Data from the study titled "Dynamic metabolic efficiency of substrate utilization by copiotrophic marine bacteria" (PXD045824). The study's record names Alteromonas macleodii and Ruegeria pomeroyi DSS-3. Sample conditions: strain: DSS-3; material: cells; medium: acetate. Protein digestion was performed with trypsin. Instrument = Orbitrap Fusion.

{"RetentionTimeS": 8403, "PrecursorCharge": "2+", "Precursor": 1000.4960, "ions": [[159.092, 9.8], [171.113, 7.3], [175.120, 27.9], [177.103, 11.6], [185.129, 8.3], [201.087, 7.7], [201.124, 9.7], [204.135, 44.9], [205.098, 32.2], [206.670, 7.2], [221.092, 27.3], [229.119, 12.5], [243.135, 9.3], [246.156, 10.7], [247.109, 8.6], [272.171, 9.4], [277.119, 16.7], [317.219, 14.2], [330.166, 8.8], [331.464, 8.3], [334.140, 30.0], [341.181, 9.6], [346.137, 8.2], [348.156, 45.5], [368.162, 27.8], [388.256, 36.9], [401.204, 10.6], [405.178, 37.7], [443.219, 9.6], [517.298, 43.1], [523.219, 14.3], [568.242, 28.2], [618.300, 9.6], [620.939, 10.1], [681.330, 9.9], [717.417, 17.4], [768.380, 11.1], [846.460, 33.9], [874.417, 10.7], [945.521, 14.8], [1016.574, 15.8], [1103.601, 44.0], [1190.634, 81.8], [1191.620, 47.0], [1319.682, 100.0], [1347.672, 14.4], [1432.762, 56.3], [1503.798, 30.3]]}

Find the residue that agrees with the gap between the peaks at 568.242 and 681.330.
The gap comes to 113.088. The residue that fits is leucine or isoleucine (L/I), residue mass 113.084.

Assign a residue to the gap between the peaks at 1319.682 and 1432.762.
Delta = 113.080; match: leucine or isoleucine (L/I) (residue mass 113.084).

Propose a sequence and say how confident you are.
YGFEALESSAVETVEALGK (prob. 99%)

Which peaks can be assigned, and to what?
204.14 = y(2); 317.22 = y(3); 388.26 = y(4); 517.30 = y(5); 717.42 = y(7); 846.46 = y(8); 945.52 = y(9); 1016.57 = y(10); 1103.60 = y(11); 1190.63 = y(12); 1319.68 = y(13); 1432.76 = y(14); 1503.80 = y(15); 221.09 = b(2); 368.16 = b(3); 568.24 = b(5); 681.33 = b(6); 171.11 = internal-AV; 177.10 = internal-GF-CO; 185.13 = internal-AL; 201.09 = internal-EA; 201.12 = internal-TV; 205.10 = internal-GF; 229.12 = internal-VE; 243.14 = internal-LE; 277.12 = internal-FE; 330.17 = internal-LES; 334.14 = internal-GFE; 348.16 = internal-FEA; 401.20 = internal-ALES; 405.18 = internal-GFEA; 443.22 = internal-EALE

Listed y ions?
y2, y3, y4, y5, y7, y8, y9, y10, y11, y12, y13, y14 and y15.

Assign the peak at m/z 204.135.
The peak at m/z 204.135 comes from y(2), that is, the last 2 residues (GK), charge 1+.